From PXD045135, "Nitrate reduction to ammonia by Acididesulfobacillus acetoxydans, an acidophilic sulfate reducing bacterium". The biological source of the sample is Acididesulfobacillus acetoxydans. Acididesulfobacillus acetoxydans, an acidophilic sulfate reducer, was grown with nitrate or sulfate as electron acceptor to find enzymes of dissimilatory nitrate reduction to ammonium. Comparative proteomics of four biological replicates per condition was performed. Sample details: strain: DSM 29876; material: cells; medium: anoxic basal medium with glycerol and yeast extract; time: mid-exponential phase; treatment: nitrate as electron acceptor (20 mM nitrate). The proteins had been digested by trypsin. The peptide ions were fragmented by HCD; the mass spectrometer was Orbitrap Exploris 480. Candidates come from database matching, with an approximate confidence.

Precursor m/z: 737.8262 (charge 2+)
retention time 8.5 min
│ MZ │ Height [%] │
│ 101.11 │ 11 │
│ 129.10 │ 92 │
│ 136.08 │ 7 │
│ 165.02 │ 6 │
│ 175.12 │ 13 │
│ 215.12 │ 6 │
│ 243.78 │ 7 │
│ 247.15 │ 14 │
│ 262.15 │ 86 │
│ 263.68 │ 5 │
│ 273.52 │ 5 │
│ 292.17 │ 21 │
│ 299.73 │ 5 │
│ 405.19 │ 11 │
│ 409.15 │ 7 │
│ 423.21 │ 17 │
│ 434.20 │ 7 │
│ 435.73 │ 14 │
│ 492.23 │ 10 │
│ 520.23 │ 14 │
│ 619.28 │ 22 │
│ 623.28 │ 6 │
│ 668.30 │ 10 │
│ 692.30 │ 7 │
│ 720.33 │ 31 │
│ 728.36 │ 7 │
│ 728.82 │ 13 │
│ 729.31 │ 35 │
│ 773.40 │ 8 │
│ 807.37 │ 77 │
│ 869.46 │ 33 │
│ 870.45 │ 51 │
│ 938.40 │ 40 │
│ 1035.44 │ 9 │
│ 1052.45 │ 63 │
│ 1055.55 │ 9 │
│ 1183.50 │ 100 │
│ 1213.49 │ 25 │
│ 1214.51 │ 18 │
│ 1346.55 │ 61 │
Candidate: KYMNMSTGQGDSR
ID confidence: 99%
Runners-up: none close
Modifications: none; Explained intensity: 68%; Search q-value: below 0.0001; Protein's organism: Acididesulfobacillus acetoxydans
Fragment annotation: 101.11 is a1, 136.08 is immonium Y, 175.12 is y1, 262.15 is y2, 292.17 is b2, 405.19 is b3-H2O, 423.21 is b3, 434.20 is y4, 520.23 is b4-NH3, 619.28 is y6, 668.30 is b5, 720.33 is y7, 728.82 is prec-H2O(2+), 729.31 is prec-NH3(2+), 807.37 is y8, 938.40 is y9, 1035.44 is y10-NH3, 1052.45 is y10, 1183.50 is y11, 1213.49 is b11, 1346.55 is y12